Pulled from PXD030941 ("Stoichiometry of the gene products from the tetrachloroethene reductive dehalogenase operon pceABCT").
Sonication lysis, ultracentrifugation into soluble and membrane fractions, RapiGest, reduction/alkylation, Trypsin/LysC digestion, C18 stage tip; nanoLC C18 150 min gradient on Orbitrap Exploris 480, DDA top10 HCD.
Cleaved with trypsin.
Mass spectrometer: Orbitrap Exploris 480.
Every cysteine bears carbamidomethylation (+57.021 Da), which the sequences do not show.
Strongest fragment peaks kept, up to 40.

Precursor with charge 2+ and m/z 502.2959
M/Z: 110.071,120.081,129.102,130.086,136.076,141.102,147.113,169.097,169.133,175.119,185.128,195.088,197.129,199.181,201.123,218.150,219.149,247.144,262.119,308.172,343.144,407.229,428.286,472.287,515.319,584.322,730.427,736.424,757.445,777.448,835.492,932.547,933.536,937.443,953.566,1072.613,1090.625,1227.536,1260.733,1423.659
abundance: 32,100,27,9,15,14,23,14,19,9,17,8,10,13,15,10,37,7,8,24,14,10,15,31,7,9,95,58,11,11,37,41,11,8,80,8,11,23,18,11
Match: APVYEALLK
ID confidence: 0.99
PTMs: none | Theoretical neutral mass: 1002.5750 Da | Bonds covered: 4 of 8 | Order taken from the database: Y4-L8
Annotation:
129.102	y1-H2O+
130.086	y1-NH3+
136.076	imm(Y)
141.102	a2+
147.113	y1+
169.097	b2+
736.424	y6+
835.492	y7+
932.547	y8+